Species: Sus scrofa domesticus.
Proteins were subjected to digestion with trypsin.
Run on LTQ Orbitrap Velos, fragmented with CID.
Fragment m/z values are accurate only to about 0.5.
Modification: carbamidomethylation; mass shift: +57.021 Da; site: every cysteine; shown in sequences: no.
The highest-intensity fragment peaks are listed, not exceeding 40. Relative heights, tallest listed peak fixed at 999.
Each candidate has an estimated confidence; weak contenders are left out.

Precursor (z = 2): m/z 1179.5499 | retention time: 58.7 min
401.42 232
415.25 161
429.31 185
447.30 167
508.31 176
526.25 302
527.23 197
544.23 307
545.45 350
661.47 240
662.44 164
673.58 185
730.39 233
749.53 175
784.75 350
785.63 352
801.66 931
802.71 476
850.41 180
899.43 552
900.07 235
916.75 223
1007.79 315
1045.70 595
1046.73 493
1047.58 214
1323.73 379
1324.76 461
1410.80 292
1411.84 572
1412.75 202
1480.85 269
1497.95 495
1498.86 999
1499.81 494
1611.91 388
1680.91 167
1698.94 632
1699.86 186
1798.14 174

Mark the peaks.
801.66 -> y7 | 1045.70 -> y9 | 899.43 -> y16²⁺ | 1497.95 -> y13 | 1046.73 -> y9+i | 802.71 -> y7+i | 1323.73 -> y11 | 544.23 -> b5-H2O | 1410.80 -> y12 | 1480.85 -> y13-NH3 | 661.47 -> b6 | 730.39 -> b7-H2O | 401.42 -> y3 | 916.75 -> y8 | 429.31 -> b4-H2O | 673.58 -> y6 | 749.53 -> y13²⁺ | 1680.91 -> y15-NH3 | 447.30 -> b4

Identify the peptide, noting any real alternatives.
[Acetyl]-STDTDVSLSSYDEDQGSKLIR (confidence 99%)

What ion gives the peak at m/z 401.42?
What appears at m/z 401.42 is y3, namely the last 3 residues (LIR), charge 1+.

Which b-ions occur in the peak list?
b4 and b6.